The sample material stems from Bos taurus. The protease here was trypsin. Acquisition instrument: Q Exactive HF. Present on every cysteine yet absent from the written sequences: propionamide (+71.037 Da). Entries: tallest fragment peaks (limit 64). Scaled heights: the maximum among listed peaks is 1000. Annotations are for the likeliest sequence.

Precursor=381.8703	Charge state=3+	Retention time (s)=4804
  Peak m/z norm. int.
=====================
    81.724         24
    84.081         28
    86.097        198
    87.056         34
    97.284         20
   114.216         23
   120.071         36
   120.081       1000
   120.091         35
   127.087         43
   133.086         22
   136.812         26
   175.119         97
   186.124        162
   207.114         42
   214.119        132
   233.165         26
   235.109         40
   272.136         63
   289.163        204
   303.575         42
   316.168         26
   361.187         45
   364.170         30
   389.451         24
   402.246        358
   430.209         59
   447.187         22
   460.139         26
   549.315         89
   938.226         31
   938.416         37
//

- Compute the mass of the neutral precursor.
  Computed: 1142.589 Da. Method: (m/z − 1.00728) × 3.

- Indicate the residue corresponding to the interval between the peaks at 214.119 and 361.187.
  Measured gap 147.068 versus residue mass 147.068: a match to phenylalanine (F).

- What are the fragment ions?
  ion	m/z
y1 +R	175.119
y2 +N	289.163
y3 +L	402.246
y4 +F	549.315
b2 +NV	214.119
b3 +F	361.187
y2-NH3	272.136
b4-H2O	430.209
a1	87.056
a2	186.124
internal FS-CO	207.114
internal FS	235.109
imm L/I	86.097
imm F	120.081

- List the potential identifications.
  * NVFSFFLNR [high]

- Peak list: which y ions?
  y1, y2, y3 and y4.

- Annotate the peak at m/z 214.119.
  The signal at m/z 214.119 corresponds to b2, namely the first 2 residues (NV), charge 1+.